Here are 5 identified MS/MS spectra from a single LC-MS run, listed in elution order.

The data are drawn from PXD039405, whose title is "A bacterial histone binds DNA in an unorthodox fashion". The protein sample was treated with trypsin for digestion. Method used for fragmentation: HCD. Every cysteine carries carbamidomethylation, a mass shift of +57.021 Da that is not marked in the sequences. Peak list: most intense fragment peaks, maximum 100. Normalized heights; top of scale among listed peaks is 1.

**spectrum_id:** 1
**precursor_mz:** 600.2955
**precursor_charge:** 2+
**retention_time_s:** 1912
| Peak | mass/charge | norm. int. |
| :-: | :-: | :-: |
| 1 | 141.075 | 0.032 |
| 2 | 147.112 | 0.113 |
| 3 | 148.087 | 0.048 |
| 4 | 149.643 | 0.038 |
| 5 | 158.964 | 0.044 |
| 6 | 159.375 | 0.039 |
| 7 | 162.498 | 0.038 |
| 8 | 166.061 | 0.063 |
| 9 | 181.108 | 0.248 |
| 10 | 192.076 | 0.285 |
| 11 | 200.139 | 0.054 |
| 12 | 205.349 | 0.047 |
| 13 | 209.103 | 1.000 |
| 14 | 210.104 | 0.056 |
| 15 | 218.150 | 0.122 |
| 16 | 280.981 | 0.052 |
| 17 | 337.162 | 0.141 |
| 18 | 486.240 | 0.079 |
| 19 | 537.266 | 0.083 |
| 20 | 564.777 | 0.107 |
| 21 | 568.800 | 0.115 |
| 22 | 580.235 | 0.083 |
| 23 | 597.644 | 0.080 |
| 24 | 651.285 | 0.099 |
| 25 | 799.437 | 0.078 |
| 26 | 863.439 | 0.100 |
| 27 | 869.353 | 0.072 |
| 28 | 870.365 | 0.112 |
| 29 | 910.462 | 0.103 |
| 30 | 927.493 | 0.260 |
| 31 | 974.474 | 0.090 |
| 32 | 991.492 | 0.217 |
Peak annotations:
* 147.112 = y1 +K
* 218.150 = y2 +A
* 991.492 = y9
* 564.777 = y10^2 +H
* 209.103 = b2 +AH
* 337.162 = b3 +Q
* 651.285 = b6 +ENA
* 869.353 = b8 +M(ox)A
* 200.139 = y2-H2O
* 927.493 = y9-CH4SO
* 181.108 = a2
* 210.104 = b2 iso1
Peptide matches: {"AHQENAM(ox)AIAK": "firm, 99%"}
Mods: oxidation on M7 | Calculated mass: 1198.5765 Da | Residues the ladder does not order: E4-A6, M7-A8

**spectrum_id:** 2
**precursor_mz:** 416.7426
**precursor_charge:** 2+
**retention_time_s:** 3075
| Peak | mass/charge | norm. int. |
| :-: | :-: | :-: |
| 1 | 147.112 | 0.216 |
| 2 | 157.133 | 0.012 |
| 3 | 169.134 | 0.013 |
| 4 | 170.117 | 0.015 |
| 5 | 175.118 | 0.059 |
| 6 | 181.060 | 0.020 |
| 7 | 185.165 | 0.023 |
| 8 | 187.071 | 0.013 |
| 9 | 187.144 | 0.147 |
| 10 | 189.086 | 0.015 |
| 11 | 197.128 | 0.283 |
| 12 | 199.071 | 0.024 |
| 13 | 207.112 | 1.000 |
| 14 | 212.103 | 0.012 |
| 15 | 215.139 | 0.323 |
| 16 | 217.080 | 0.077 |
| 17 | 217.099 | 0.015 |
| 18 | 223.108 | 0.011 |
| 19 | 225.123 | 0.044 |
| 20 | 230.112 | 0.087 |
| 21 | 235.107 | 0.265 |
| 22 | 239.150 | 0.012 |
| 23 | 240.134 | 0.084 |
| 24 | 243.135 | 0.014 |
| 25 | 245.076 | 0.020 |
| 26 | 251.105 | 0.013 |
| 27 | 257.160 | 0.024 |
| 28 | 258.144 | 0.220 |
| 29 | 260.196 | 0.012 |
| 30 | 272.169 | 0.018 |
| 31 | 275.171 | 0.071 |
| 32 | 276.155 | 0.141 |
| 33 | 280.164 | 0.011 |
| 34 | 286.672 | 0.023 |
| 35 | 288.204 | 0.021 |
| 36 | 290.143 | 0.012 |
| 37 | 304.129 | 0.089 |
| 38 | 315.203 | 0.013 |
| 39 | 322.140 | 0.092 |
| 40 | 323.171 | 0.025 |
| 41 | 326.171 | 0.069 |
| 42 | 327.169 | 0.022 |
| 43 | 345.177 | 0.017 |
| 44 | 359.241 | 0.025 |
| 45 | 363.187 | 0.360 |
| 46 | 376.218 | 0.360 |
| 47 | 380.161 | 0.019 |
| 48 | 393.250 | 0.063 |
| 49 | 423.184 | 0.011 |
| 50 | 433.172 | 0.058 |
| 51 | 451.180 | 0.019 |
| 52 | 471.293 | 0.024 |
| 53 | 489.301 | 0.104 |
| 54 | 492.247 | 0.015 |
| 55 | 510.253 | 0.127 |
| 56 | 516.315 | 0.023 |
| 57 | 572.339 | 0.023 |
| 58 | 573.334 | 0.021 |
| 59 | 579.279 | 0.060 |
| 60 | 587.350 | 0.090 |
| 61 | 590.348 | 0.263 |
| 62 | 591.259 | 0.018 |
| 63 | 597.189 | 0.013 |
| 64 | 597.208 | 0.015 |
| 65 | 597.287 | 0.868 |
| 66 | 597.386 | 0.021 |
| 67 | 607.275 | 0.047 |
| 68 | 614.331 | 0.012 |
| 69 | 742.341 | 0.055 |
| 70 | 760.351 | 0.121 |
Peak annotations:
* 147.112 = y1 +K
* 275.171 = y2 +Q
* 376.218 = y3 +T
* 489.301 = y4 +L
* 590.348 = y5 +T
* 243.135 = b2 +EI
* 257.160 = y2-H2O
* 258.144 = y2-NH3
* 471.293 = y4-H2O
* 572.339 = y5-H2O
* 286.672 = y5-H2O^2
* 225.123 = b2-H2O
* 326.171 = b3-H2O
* 215.139 = a2
Peptide matches: {"EITLTQK": "firm, 99%"}
Mods: none | Calculated mass: 831.4702 Da | Residues the ladder does not order: E1-I2
Another precursor seems to contribute: AYSFSEK [z=2] - b2 235.107, y2 276.155, b3 322.140, y3 363.187, y4 510.253, y5 597.287, y6 760.351

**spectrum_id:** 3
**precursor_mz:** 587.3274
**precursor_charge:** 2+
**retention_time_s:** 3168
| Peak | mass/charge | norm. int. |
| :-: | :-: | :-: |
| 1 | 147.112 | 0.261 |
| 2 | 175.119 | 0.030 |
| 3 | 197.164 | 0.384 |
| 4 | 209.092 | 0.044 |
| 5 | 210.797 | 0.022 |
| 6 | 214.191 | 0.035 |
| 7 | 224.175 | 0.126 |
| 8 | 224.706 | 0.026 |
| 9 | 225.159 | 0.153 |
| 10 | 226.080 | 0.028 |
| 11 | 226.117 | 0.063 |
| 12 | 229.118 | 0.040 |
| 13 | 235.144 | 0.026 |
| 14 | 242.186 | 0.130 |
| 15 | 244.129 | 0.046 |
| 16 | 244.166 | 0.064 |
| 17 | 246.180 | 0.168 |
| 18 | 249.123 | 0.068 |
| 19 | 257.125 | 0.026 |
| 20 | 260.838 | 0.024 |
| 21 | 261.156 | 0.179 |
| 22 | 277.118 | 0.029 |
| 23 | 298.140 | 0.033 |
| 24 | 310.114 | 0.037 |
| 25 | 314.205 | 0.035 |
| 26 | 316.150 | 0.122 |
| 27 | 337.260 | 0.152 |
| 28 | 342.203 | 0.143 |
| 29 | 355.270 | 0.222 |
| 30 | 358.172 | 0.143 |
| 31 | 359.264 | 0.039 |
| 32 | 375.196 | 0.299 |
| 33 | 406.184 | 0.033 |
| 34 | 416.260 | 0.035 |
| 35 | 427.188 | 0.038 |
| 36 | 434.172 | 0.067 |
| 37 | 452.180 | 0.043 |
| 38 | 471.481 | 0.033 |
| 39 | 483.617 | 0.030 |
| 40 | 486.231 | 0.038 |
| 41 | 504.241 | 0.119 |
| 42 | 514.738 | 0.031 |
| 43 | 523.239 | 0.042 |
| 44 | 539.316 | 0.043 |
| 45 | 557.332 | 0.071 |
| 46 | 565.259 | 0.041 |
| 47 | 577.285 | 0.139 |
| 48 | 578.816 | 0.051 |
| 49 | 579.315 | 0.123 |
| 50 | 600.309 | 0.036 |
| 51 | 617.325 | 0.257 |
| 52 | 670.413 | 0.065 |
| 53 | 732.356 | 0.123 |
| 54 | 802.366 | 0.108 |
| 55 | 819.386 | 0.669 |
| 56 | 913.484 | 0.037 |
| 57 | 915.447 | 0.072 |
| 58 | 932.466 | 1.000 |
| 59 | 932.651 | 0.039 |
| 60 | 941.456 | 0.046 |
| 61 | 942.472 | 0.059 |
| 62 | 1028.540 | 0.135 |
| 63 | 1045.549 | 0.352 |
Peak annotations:
* 147.112 = y1 +K
* 261.156 = y2 +N
* 375.196 = y3 +N
* 504.241 = y4 +E
* 617.325 = y5 +L
* 732.356 = y6 +D
* 819.386 = y7 +S
* 932.466 = y8 +I
* 1045.549 = y9 +L
* 242.186 = b2 +KL
* 355.270 = b3 +I
* 557.332 = b5 +SD
* 670.413 = b6 +L
* 244.129 = y2-NH3
* 358.172 = y3-NH3
* 486.231 = y4-H2O
* 915.447 = y8-NH3
* 224.175 = b2-H2O
* 225.159 = b2-NH3
* 337.260 = b3-H2O
* 539.316 = b5-H2O
* 214.191 = a2
* 578.816 = prec-NH3^2
* 229.118 = int. DL
* 298.140 = int. ISD-H2O
* 314.205 = int. LIS
* 316.150 = int. ISD
Peptide matches: {"KLISDLENNK": "firm, 99%"}
Mods: none | Calculated mass: 1172.6401 Da | Residues the ladder does not order: none

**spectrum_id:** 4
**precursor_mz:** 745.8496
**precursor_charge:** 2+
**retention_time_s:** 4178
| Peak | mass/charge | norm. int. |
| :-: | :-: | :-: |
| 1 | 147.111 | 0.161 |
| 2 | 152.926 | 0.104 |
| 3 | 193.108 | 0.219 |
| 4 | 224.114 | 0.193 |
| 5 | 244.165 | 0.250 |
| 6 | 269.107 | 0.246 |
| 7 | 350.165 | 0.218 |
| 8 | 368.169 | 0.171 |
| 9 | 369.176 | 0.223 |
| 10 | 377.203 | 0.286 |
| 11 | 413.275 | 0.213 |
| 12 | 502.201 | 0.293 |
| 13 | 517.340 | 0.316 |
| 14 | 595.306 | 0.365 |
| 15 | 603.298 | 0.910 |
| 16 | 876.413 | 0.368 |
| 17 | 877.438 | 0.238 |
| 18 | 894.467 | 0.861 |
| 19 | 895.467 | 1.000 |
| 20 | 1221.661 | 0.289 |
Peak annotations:
* 147.111 = y1 +K
* 377.203 = y3 +TE
* 603.298 = y5 +PE
* 876.413 = y7 +SW
* 502.201 = b4
Peptide matches: {"SYNHLSWPETEK": "good, 90%"}
Mods: none | Calculated mass: 1489.6838 Da | Residues the ladder does not order: S1-H4, S6-W7, P8-E9, T10-E11

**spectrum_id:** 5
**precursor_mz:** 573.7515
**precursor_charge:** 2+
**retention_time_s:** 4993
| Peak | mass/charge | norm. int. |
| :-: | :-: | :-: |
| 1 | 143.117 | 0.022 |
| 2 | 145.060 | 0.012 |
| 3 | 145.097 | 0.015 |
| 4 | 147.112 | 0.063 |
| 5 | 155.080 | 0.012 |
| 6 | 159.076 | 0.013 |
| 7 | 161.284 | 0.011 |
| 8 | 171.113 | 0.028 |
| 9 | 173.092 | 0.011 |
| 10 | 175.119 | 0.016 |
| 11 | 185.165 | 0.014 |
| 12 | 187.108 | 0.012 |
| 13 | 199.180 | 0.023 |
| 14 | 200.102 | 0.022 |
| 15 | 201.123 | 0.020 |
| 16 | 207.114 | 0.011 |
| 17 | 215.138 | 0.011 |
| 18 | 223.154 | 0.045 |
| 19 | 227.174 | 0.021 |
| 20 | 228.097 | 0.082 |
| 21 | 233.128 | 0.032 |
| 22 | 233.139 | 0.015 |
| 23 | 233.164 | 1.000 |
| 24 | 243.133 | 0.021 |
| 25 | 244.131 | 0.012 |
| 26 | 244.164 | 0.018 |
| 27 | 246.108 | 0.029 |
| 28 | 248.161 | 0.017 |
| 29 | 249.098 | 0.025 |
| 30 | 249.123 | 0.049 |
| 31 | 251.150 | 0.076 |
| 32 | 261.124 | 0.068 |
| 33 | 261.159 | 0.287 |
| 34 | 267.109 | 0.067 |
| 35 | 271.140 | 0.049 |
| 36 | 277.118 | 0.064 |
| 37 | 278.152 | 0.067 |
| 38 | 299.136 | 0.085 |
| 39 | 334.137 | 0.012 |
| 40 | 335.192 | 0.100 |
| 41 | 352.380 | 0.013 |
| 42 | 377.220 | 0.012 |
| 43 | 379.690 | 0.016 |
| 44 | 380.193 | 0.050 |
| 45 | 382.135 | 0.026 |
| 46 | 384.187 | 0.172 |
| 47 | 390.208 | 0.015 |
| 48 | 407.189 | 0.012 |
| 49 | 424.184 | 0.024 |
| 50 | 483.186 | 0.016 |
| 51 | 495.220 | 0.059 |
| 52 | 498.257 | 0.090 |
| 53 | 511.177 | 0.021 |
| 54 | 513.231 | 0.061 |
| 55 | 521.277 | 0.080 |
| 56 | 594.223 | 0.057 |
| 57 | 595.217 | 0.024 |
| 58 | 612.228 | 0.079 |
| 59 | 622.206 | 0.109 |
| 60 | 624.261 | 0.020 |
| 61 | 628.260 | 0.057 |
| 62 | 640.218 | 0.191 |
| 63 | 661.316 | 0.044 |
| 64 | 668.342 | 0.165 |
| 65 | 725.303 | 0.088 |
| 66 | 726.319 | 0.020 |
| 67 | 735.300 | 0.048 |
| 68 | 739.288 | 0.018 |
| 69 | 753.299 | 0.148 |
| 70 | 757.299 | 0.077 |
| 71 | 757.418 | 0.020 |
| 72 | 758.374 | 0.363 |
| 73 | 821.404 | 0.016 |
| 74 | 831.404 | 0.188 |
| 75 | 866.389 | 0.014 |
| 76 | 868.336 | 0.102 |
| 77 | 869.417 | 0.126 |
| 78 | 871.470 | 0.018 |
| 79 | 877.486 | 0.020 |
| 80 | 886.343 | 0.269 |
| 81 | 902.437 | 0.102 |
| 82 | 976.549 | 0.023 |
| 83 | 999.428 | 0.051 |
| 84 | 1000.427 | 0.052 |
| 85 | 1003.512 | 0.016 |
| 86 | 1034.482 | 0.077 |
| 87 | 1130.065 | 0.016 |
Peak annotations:
* 384.187 = y3 +HLD
* 513.231 = y4 +E
* 628.260 = y5 +D
* 757.299 = y6 +E
* 886.343 = y7 +E
* 999.428 = y8 +L
* 261.159 = b2 +FL
* 390.208 = b3 +E
* 495.220 = y4-H2O
* 739.288 = y6-H2O
* 868.336 = y7-H2O
* 233.164 = a2
* 380.193 = int. EHL
* 382.135 = int. DEH
* 511.177 = int. EDEH
* 1000.427 = y8 iso1
Peptide matches: {"FLEEDEHLD": "firm, 99%"}
Mods: none | Calculated mass: 1145.4877 Da | Residues the ladder does not order: H7-D9
Another precursor seems to contribute: SGTAYFGSVMK [z=2] - b2 145.060, y1 147.112, b3 246.108, y2 278.152, y3 377.220, y5 521.277, y6 668.342, y7 831.404